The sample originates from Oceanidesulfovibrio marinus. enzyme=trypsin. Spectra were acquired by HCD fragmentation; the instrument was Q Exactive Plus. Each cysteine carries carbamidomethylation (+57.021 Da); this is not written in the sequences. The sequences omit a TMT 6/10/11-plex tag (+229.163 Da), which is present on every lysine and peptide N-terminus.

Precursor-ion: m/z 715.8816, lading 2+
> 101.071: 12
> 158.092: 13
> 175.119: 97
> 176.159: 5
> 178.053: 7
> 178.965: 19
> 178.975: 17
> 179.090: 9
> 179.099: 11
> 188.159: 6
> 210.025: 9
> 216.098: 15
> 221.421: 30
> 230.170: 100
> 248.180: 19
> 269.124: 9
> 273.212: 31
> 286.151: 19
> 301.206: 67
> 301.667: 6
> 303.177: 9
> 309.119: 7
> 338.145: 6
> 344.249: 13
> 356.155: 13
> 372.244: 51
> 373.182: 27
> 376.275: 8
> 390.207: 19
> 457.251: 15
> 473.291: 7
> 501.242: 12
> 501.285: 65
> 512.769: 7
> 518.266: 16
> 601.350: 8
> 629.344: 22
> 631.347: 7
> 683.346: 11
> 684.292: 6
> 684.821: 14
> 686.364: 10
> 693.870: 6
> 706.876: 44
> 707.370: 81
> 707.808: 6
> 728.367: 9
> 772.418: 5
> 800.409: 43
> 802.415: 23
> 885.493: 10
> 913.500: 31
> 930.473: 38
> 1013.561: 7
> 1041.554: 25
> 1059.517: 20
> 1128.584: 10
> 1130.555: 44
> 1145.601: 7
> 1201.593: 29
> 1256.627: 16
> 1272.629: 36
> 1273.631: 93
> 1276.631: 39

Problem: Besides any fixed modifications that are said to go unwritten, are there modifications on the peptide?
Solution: None.

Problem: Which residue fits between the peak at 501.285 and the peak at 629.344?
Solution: With a residue mass of 128.059, glutamine (Q) matches the gap of 128.059.

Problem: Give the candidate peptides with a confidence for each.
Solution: AAEQGNIQSQR
Conf.: high

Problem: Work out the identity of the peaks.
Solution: [(101.071, "imm(Q)"), (158.092, "y1-NH3"), (175.119, "y1"), (216.098, "internal-QS"), (230.170, "intact tag"), (273.212, "a1"), (286.151, "y2-NH3"), (301.206, "b1"), (303.177, "y2"), (344.249, "a2"), (372.244, "b2"), (373.182, "y3-NH3"), (390.207, "y3"), (473.291, "a3"), (501.242, "y4-NH3"), (501.285, "b3"), (518.266, "y4"), (601.350, "a4"), (629.344, "b4"), (631.347, "y5"), (686.364, "b5"), (706.876, "parent-H2O 2+"), (707.370, "parent-NH3 2+"), (728.367, "y6-NH3"), (772.418, "a6"), (800.409, "b6"), (802.415, "y7"), (885.493, "a7"), (913.500, "b7"), (930.473, "y8"), (1013.561, "a8"), (1041.554, "b8"), (1059.517, "y9"), (1128.584, "b9"), (1130.555, "y10")]

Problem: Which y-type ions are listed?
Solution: y1, y2, y3, y4, y5, y7, y8, y9 and y10.

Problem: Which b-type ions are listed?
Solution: b1, b2, b3, b4, b5, b6, b7, b8 and b9.

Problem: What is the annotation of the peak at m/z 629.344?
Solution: The ion b4 gives the peak at m/z 629.344; it corresponds to the first 4 residues (AAEQ), charge 1+.

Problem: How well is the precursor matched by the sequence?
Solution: The mass error is +0.7 ppm, as the calculated m/z is 715.8811.